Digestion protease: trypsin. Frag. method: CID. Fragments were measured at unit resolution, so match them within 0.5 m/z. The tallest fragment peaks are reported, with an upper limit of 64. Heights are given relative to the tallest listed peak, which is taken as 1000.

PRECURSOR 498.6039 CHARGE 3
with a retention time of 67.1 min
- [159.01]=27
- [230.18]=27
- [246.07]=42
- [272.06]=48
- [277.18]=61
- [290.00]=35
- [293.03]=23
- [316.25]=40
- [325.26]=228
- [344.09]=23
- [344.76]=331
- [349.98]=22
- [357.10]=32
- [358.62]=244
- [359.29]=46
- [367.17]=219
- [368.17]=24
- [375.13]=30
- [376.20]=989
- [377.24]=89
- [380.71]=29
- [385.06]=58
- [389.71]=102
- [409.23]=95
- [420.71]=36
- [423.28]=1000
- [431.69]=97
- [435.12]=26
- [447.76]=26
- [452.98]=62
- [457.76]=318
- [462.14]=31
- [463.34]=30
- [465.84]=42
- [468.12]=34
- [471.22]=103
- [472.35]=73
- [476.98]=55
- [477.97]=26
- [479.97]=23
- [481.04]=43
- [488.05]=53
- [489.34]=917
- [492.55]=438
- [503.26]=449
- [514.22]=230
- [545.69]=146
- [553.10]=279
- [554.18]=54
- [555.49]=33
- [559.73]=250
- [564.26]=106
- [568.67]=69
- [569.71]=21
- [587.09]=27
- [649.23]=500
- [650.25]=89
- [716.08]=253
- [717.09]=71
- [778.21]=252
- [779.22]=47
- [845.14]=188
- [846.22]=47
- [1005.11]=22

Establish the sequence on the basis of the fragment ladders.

The precursor at m/z 498.6039 with charge 3+ has a neutral mass of 1492.790 Da.

y ions, from the C-terminus, starting at water plus a proton (19.018):
y1 376.20: +357.18 = K(+229.16)
y2 489.34: +113.14 = L/I
y3 649.23: +159.89 = C(+57.02)
y4 778.21: +128.98 = E
The gap from the last y ion to the whole peptide (MH+) is 715.59, which corresponds to a gap consistent with E + K(+229.16), after taking off the terminal +229.16

With a proton (1.007) as the starting point, the b ladder from the N-terminus reads:
b1 367.17: +366.16 = H with the terminal +229.16
b2 553.10: +185.93 = W
b3 716.08: +162.98 = Y
b4 845.14: +129.06 = E
Whole peptide (MH+, less water) minus the last b ion: 630.65 = an unread stretch

The spectrum is assigned to [+229.1629]-HWYEC[+57.0215]LK[+229.1629], calculated mass 1492.790 Da. Caveat: nothing in these steps tells L from I.

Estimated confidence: very high
What each peak is:
376.20: y1 +K[+229.1629]
489.34: y2 +L
649.23: y3 +C[+57.0215]
325.26: y3 2+
778.21: y4 +E
389.71: y4 2+
564.26: y6 2+ +WY
367.17: b1 +[+229.1629]-H
553.10: b2 +W
716.08: b3 +Y
358.62: b3 2+
845.14: b4 +E
423.28: b4 2+
503.26: b5 2+ +C[+57.0215]
559.73: b6 2+ +L
471.22: y5 2+ or y2-H2O
492.55: parent-H2O 3+
159.01: imm W
368.17: b1 iso1
377.24: y1 iso1
554.18: b2 iso1
650.25: y3 iso1
717.09: b3 iso1
779.22: y4 iso1
846.22: b4 iso1